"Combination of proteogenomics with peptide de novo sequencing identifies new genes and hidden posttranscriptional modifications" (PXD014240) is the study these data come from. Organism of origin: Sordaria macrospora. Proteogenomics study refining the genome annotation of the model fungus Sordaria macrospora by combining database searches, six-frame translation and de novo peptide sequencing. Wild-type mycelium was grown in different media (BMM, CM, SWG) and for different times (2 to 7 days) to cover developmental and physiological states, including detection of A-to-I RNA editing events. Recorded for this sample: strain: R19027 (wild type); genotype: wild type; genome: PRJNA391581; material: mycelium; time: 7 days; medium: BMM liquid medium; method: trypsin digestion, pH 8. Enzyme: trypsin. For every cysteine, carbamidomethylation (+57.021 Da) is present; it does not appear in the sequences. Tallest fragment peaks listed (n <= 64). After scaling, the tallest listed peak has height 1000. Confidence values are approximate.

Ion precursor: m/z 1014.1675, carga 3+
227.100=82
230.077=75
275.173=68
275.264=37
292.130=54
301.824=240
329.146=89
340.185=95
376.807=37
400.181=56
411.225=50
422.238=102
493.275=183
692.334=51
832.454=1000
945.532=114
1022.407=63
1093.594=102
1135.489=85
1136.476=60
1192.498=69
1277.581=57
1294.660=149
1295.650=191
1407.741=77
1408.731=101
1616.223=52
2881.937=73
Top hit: YQNTADEEALGINDVLSDFLPEIAFQK (confidence 90%)
Mods: none | Chemical formula: C136H206N32O47 | Share of listed intensity explained: 68% | Bond coverage: 11 of 26 | From protein: Histone acetyltransferase type B catalytic subunit (SMACR_08892, A0A8S9A613) | Residues: 77-103 | Species: Sordaria macrospora
Annotation:
832.45  y7
493.28  y4
1294.66  y11
945.53  y8
422.24  y3
340.19  internal LPE
329.15  internal NDV
1135.49  b10
1407.74  y12
230.08  internal ND
1192.50  b11
275.17  y2
1022.41  b9
400.18  internal GIND
292.13  b2
411.23  internal PEIA